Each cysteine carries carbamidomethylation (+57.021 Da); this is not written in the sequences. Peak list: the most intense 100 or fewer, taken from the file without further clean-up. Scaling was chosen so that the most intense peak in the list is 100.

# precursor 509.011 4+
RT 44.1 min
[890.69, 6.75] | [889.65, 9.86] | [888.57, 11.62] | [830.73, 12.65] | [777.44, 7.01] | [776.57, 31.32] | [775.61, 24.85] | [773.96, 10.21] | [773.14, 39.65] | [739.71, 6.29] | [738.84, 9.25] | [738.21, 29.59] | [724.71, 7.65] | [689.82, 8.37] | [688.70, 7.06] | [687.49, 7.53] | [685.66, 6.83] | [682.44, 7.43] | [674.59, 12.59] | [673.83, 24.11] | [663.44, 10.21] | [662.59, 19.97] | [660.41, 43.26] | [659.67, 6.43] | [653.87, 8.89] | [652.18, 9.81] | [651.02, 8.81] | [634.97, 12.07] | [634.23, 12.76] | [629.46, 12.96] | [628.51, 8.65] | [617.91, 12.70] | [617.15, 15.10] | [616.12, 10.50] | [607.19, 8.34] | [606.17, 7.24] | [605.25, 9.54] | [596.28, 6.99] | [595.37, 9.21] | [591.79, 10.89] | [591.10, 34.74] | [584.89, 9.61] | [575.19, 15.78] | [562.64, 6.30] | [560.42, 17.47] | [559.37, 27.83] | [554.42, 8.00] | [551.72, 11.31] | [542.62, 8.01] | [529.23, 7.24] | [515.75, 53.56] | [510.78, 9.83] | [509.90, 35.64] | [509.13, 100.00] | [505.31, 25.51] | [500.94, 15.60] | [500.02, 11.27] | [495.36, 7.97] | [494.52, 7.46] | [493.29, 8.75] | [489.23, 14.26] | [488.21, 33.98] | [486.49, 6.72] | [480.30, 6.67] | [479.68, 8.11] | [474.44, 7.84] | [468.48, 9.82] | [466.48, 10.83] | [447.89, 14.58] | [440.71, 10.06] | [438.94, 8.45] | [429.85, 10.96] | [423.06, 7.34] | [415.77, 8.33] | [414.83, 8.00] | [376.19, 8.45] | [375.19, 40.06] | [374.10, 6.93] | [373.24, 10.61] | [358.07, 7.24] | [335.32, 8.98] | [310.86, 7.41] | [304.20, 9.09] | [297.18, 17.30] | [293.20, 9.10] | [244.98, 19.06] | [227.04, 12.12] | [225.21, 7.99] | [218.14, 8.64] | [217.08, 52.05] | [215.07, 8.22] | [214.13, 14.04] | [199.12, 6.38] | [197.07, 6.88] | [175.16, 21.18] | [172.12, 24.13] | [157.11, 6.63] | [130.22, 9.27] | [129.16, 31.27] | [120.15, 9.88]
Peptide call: MIEDPEHRPAGLQALAER
Assignment confidence: secure
Cleavages seen: 9 of 17; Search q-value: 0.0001; Measured neutral mass: 2032.015 Da
Peak assignments:
  175.16 y1+
  217.08 a2+
  244.98 b2+ or y4++
  304.20 y2+
  375.19 y3+
  376.19 y3+ M+1
  488.21 y4+
  515.75 y14+++
  559.37 y5+
  591.10 y11++ or y16-H2O+++
  673.83 b12++
  687.49 y6+
  724.71 y13++
  738.21 b13++
  773.14 y14++
  830.73 y15++

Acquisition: Taxon: Methylorubrum extorquens PA1. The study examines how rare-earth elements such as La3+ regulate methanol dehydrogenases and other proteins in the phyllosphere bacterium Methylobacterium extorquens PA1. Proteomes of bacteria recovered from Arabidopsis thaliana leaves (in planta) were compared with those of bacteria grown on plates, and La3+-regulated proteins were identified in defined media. Conditions of this sample: strain: PA1; material: bacterial cells; setting: in planta (Arabidopsis thaliana phyllosphere). Protease: trypsin. Mass spectrometer: Orbitrap Fusion. Fragmentation method: HCD. The fragment scans are low resolution (about ±0.5 m/z).